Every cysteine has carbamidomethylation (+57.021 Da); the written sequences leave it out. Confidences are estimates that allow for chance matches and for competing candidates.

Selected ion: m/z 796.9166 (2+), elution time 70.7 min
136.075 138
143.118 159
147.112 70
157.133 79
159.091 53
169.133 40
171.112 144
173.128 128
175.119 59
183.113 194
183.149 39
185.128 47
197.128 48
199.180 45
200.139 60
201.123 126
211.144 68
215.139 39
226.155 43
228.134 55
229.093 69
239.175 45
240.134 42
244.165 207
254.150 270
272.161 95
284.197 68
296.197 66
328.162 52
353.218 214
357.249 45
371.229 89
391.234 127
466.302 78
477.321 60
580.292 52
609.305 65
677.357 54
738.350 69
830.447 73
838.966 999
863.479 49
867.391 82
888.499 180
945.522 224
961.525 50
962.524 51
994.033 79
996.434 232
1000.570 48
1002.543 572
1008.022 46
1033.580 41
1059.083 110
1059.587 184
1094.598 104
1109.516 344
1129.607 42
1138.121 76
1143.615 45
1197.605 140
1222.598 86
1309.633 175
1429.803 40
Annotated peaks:
- y1+ +K, 147.112
- y2+ +P, 244.165
- y3+ +F, 391.234
- y5+ +SM, 609.305
- y6+ +E, 738.350
- y7+ +E, 867.391
- y8+ +E, 996.434
- y9+ +L, 1109.516
- y10+ +I, 1222.598
- y11+ +S, 1309.633
- b2+ +GI, 171.112
- b3+ +L, 284.197
- b4+ +S, 371.229
- y2-H2O+, 226.155
- b4-H2O+, 353.218
- b5-H2O+, 466.302
- a2+, 143.118
Best match: GILSILEEESMFPK (confidence 99%)
Modified residues: none | Calculated mass: 1591.8167 Da | Mass error: +1.2 ppm | Measured neutral mass: 1591.819 Da

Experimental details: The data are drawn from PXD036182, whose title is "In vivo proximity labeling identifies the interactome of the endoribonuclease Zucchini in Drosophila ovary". The sample originates from Drosophila melanogaster. Recorded for this sample: material: ovary; genotype: transgenic Zucchini-TurboID; treatment: bait: Zucchini-TurboID; extract: streptavidin-enriched biotinylated peptides. Proteins were cut into peptides with trypsin. The spectra come from Orbitrap Eclipse, and fragmentation was by HCD.